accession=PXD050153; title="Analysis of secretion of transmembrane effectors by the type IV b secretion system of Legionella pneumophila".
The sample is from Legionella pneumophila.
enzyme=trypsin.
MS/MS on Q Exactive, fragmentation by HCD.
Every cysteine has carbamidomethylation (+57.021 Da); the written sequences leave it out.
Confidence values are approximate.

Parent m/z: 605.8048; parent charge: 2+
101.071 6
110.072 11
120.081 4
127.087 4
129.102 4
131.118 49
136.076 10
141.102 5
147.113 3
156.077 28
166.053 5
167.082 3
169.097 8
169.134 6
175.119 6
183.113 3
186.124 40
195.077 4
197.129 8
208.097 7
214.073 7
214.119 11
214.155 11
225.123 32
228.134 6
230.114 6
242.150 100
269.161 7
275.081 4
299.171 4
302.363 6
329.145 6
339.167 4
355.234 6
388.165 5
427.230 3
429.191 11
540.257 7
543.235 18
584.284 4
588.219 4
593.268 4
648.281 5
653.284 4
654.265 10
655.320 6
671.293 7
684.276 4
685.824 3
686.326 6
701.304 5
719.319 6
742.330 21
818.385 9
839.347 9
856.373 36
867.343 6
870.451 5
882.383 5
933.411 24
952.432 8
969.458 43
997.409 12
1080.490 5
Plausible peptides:
1. LQINAQNCIH, near certain
Molecular formula: C50H83N17O16S
Explained intensity: 54%
Bond coverage: 8 of 9
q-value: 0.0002
Ions assigned: imm Q (101.071), imm H (110.072), y1 (156.077), a2 (214.155), b2-NH3 (225.123), internal IN (228.134), b2 (242.150), y2 (269.161), internal NC (275.081), internal INA (299.171), b3 (355.234), internal NCI (388.165), internal QINA (427.230), y3 (429.191), y4 (543.235), y5-NH3 (654.265), y5 (671.293), y6 (742.330), y7-NH3 (839.347), y7 (856.373), y8-NH3 (952.432), y8 (969.458), y9-NH3 (1080.490)